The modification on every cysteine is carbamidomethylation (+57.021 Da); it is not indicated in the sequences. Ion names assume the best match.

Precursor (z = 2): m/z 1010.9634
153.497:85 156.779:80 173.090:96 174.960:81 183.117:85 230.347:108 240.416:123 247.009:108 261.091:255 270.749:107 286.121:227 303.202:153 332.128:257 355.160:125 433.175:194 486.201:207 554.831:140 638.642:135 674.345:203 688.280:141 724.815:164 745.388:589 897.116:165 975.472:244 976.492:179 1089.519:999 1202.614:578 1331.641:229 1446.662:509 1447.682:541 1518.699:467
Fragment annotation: 303.202: y3+; 674.345: y6+; 745.388: y7+; 975.472: y9+; 1089.519: y10+; 1202.614: y11+; 1331.641: y12+; 1446.662: y13+; 173.090: b2+; 433.175: b4+; 286.121: b3-H2O+; 486.201: b5-H2O+; 261.091: int ME; 332.128: int MEA
Peptide: ATMEAADEINTEAQNEGVK [near certain, 99%]
Molecular formula: C81H133N23O35S
Calculated monoisotopic mass: 2019.9055 Da
Precursor error: +3.3 ppm
Matched intensity: 63%
Cleavages seen: 10 of 18
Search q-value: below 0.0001
Protein match: Uncharacterized protein (B9G79_12180, A0A1Z3N9W3)
Organism: Bdellovibrio bacteriovorus
Neutral mass: 2019.912 Da

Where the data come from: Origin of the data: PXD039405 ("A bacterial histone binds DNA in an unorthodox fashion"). Experimental condition: organism: Bdellovibrio bacteriovorus; material: cells; extract: whole cell extract; method: Q Exactive, HCD, 120 min gradient. The peptides result from digestion with trypsin. Fragmentation = HCD.